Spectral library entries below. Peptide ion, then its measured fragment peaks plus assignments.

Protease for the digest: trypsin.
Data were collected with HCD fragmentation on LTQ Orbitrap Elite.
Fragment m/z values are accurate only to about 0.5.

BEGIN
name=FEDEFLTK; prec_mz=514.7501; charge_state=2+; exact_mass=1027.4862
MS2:
1. 120.12 : 100.0
2. 752.44 : 61.9 y6
3. 249.13 : 55.5 a2
4. 881.47 : 32.5 y7
5. 277.18 : 22.0 b2
6. 753.43 : 21.7 y6 isotope
7. 248.19 : 15.5 y2
8. 882.42 : 12.8 b7
9. 392.15 : 12.7 b3
10. 508.33 : 10.3 y4
11. 637.40 : 9.1 y5
12. 863.49 : 7.5 y7-H2O
13. 361.26 : 7.3 y3
14. 121.07 : 6.6
15. 186.14 : 6.1
16. 147.07 : 6.0 y1
17. 250.15 : 5.3
18. 646.41 : 5.1
19. 647.38 : 4.9
20. 129.11 : 4.9 y1-H2O
21. 245.10 : 4.6
22. 505.35 : 4.5
23. 102.07 : 3.6
24. 130.07 : 3.5
25. 864.40 : 3.3
26. 393.17 : 3.0 b3 isotope
27. 606.33 : 2.9
28. 521.19 : 2.8 b4
29. 506.22 : 2.8
30. 638.36 : 2.7 y5 isotope
31. 362.23 : 2.6 y3 isotope
32. 497.08 : 2.6
33. 734.45 : 2.5 y6-H2O
34. 509.34 : 2.5 y4 isotope
35. 278.14 : 2.5
36. 231.15 : 2.4 y2-NH3
37. 230.15 : 2.4 y2-H2O
38. 503.12 : 2.3 b4-H2O
39. 492.62 : 2.2
40. 619.41 : 2.1 y5-H2O
END
Estimated confidence: very strong

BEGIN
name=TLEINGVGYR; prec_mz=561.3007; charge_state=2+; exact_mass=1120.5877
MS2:
1. 187.14 : 100.0 a2
2. 907.55 : 76.3 y8
3. 215.18 : 49.9 b2
4. 665.34 : 44.4 y6
5. 778.49 : 38.3 y7
6. 908.54 : 33.6 y8 isotope
7. 546.54 : 29.3
8. 344.19 : 26.5 b3
9. 551.33 : 18.1 y5
10. 395.26 : 15.6 y3
11. 779.45 : 14.7 y7 isotope
12. 666.29 : 12.6 y6 isotope
13. 547.30 : 9.9
14. 552.35 : 9.2
15. 555.24 : 8.5
16. 243.15 : 7.1
17. 188.09 : 6.6
18. 889.53 : 6.1 y8-H2O
19. 890.45 : 6.1
20. 396.18 : 5.4 y3 isotope
21. 494.25 : 5.2 y4
22. 173.15 : 5.0
23. 175.12 : 4.3 y1
24. 307.15 : 4.2
25. 197.20 : 4.1 b2-H2O
26. 216.14 : 4.1
27. 495.18 : 3.8
28. 648.34 : 3.6 y6-NH3
29. 345.27 : 3.6
30. 543.05 : 3.4
31. 326.16 : 3.3 b3-H2O
32. 339.20 : 3.3
33. 436.44 : 3.3
34. 457.15 : 3.3 b4
35. 510.90 : 3.1 y9++
36. 517.42 : 3.1
37. 129.03 : 3.1
38. 531.80 : 2.9
39. 556.06 : 2.9
40. 133.06 : 2.7
END
Estimated confidence: very strong

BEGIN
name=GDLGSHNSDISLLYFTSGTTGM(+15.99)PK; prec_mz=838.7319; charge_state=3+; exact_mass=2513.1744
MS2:
1. 895.50 : 100.0 y9
2. 794.45 : 78.6 y8
3. 1196.66 : 63.2 b12
4. 707.37 : 61.6 y7
5. 1042.53 : 58.6 y10
6. 896.51 : 52.5 y9 isotope
7. 655.55 : 51.3 b13++
8. 1065.54 : 51.2 b11-H2O
9. 1309.64 : 50.1 b13
10. 1043.57 : 49.5 y10 isotope
11. 795.42 : 48.2 y8 isotope
12. 1310.64 : 46.1 b13 isotope
13. 1205.69 : 45.9 y11
14. 244.21 : 44.3 y2
15. 598.68 : 44.1 b12++
16. 567.27 : 40.8 b6
17. 533.35 : 39.1
18. 589.98 : 38.8 b12-H2O++
19. 1195.75 : 36.2
20. 1194.93 : 35.3
21. 576.01 : 35.0
22. 1083.60 : 33.0 b11
23. 730.27 : 31.9
24. 448.41 : 30.9 y4 or y9++
25. 1206.65 : 30.3 y11 isotope
26. 681.38 : 29.2 b7
27. 542.45 : 28.5 b11++
28. 1178.60 : 27.0 b12-H2O
29. 1197.65 : 26.4 b12 isotope
30. 776.46 : 26.3 y8-H2O
31. 599.36 : 26.0
32. 656.51 : 25.6
33. 708.38 : 24.9 y7 isotope
34. 1066.57 : 24.8 b11-H2O isotope
35. 641.23 : 24.8
36. 650.45 : 23.7 y6
37. 646.38 : 23.0 b13-H2O++
38. 830.78 : 22.5
39. 1024.52 : 22.4 y10-H2O
40. 1084.61 : 22.2 b11 isotope
END
Estimated confidence: very strong

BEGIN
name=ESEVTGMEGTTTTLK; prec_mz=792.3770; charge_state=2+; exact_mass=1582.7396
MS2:
1. 1139.64 : 100.0 y11
2. 1038.58 : 74.3 y10
3. 328.17 : 43.9 b3-H2O
4. 1140.61 : 38.9 y11 isotope
5. 346.15 : 38.7 b3
6. 721.44 : 32.9 y7
7. 237.16 : 32.5
8. 850.47 : 30.3 y8
9. 1039.59 : 28.9 y10 isotope
10. 199.06 : 23.4 b2-H2O
11. 981.55 : 19.2 y9
12. 1238.70 : 14.7 y12
13. 427.04 : 14.3
14. 528.23 : 13.0 b5-H2O
15. 232.12 : 12.7
16. 960.42 : 11.3
17. 310.16 : 11.2
18. 510.21 : 11.1
19. 462.26 : 10.1 y4
20. 217.01 : 10.1 b2
21. 201.10 : 10.0
22. 812.35 : 9.8
23. 1318.63 : 9.7
24. 813.45 : 9.6
25. 265.09 : 9.4
26. 664.42 : 9.2 y6
27. 238.13 : 8.5
28. 361.26 : 8.1 y3
29. 1239.67 : 7.8 y12 isotope
30. 417.19 : 7.8 a4
31. 1121.71 : 7.5 y11-H2O
32. 399.21 : 7.4
33. 851.52 : 7.3 y8 isotope
34. 563.36 : 7.3 y5
35. 381.14 : 7.2
36. 347.18 : 7.1
37. 722.40 : 7.0 y7 isotope
38. 229.13 : 6.7
39. 1317.69 : 6.7
40. 959.46 : 6.6
END
Estimated confidence: very strong

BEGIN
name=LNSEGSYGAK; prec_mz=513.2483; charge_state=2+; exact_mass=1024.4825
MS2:
1. 798.43 : 100.0 y8
2. 582.36 : 66.6 y6
3. 912.44 : 39.6 y9
4. 799.39 : 37.3 y8 isotope
5. 228.11 : 34.5 b2
6. 183.11 : 30.8
7. 583.32 : 22.6 y6 isotope
8. 447.87 : 19.3 y9-H2O++
9. 711.32 : 19.0 y7
10. 399.29 : 17.5
11. 200.15 : 16.9 a2 or y2-H2O
12. 495.62 : 16.7
13. 275.18 : 16.1 y3
14. 504.89 : 15.8
15. 211.16 : 15.7 b2-NH3
16. 895.45 : 14.6 y9-NH3
17. 913.44 : 14.0 y9 isotope
18. 438.24 : 12.2 y4
19. 147.13 : 10.7 y1
20. 713.33 : 9.8
21. 129.15 : 9.5 y1-H2O
22. 504.02 : 9.0
23. 439.42 : 8.9
24. 712.50 : 8.8 y7 isotope
25. 525.28 : 8.8 y5
26. 496.29 : 8.6
27. 390.60 : 8.3
28. 780.38 : 8.0
29. 218.19 : 5.9 y2
30. 427.20 : 5.9 b4-NH3
31. 381.21 : 5.5
32. 456.72 : 5.4 y9++
33. 313.13 : 5.4
34. 800.25 : 5.3
35. 894.52 : 5.2 y9-H2O
36. 494.60 : 5.2
37. 486.71 : 5.1
38. 315.13 : 5.1 b3
39. 141.10 : 5.0
40. 216.99 : 4.9
END
Estimated confidence: very strong